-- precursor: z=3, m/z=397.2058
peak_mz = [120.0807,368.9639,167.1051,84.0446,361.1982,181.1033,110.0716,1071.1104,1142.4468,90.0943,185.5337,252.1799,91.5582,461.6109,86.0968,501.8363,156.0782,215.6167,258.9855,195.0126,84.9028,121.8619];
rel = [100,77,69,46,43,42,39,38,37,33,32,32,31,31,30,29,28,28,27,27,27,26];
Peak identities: none
Putative IDs: unidentified
Measured neutral mass: 1188.596 Da

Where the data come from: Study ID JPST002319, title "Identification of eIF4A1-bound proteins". The sample was sourced from Homo sapiens. Recorded for this sample: strain: HEK293; material: cells; extract: streptavidin pulldown; silac mix: light naive cells vs heavy SBP-tagged eIF4A1-expressing cells. Protease for the digest: trypsin. MS instrument: Q Exactive.